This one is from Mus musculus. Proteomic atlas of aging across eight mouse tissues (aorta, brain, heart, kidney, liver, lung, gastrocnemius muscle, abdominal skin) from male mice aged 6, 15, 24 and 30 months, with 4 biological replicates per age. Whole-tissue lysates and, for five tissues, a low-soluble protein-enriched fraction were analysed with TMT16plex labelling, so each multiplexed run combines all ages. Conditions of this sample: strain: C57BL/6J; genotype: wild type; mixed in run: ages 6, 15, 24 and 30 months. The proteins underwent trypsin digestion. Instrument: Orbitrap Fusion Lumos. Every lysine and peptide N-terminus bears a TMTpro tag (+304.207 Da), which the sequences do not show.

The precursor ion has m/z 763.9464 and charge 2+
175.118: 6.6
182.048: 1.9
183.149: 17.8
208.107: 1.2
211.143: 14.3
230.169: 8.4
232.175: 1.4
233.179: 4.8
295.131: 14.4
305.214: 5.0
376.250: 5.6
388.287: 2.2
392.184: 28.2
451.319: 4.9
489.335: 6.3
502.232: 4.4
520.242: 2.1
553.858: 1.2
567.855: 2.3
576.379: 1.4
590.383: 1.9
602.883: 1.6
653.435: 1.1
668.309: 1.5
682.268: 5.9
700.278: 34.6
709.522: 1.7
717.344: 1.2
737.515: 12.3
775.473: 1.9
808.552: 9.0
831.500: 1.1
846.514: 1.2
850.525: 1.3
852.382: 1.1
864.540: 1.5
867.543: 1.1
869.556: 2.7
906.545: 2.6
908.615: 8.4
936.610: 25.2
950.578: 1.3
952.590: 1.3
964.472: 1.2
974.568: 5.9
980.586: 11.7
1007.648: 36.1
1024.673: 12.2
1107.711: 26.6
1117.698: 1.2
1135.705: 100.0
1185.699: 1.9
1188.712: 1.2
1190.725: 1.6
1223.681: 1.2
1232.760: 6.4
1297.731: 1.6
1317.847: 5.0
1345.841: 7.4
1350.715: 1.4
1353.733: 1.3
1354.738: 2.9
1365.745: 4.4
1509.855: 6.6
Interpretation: KAQAQPIM(diox) (90%)
Molecular formula: C54[13C]14H117N13[15N]4O19S
Calculated monoisotopic mass: 1525.8783 Da
Backbone bonds with an ion: 7 of 7
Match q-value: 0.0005
Protein match: ATP synthase peripheral stalk subunit b, mitochondrial (Atp5pb, Q9CQQ7)
Protein positions: 249-256
Neutral mass: 1525.878 Da
Stretches of unproven order: none
Matched peaks: 1135.705 (b5); 1007.648 (b4); 392.184 (y3); 1107.711 (a5); 936.610 (b3); 183.149 (internal PI-CO); 295.131 (y2); 211.143 (internal PI); 737.515 (b1); 808.552 (b2); 908.615 (a3); 1345.841 (b7); 1232.760 (b6); 305.214 (whole tag); 1317.847 (a7); 502.232 (y4-H2O); 520.242 (y4); 182.048 (y1); 709.522 (a1); 1117.698 (b5-H2O)